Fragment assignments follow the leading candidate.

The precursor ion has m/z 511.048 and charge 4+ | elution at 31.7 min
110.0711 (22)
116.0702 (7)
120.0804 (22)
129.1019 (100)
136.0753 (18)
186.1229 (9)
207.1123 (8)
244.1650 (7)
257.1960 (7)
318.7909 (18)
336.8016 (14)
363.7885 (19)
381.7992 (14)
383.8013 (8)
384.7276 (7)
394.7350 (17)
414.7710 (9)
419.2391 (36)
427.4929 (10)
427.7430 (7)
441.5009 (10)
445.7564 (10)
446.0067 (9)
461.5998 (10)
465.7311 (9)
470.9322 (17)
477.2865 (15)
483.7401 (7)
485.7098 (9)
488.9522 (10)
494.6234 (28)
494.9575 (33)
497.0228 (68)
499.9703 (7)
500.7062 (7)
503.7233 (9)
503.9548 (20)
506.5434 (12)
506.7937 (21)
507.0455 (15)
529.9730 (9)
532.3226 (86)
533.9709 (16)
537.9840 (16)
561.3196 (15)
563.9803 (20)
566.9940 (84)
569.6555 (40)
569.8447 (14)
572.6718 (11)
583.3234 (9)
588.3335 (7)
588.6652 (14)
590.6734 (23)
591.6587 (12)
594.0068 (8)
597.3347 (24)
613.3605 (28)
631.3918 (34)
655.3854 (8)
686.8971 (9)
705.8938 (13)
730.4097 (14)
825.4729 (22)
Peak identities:
- immonium H, 110.0711
- y1, 116.0702
- immonium F, 120.0804
- y6++, 384.7276
- y3, 419.2391
- b13+++, 470.9322
- y8++, 477.2865
- b14+++, 503.9548
- p-H2O++++, 506.5434
- p-NH3++++, 506.7937
- p-NH3++++ isotope, 507.0455
- y14+++, 529.9730
- y4, 532.3226
- y10++, 569.8447
- y15+++, 572.6718
- b16+++, 590.6734
- y11++, 613.3605
- y5, 631.3918
- y12++, 686.8971
- b13++, 705.8938
- y13++, 730.4097
- y7, 825.4729
Candidates, best first:
#1 (-17.03)-QTIKKSFSGKKGHVLFRP (prob. 99%)
PTMs: cyclisation to pyroglutamate on the N-terminus | Elemental formula: C95H153N27O23 | Explained intensity: 37% | Bonds covered: 14 of 17 | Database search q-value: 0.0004 | From protein: Inter-alpha-trypsin inhibitor heavy chain H1 (ITIH1, P19827) | Location: 219-236 | Species: Homo sapiens | Order not fixed by the main ion series: Q1-I3, G9-K10

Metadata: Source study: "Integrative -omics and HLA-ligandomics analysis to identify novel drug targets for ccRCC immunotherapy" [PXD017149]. The sample originates from Homo sapiens. Which protease was used? None; the peptides were measured undigested. The mass spectrometer used was LTQ Orbitrap, with HCD as the fragmentation method.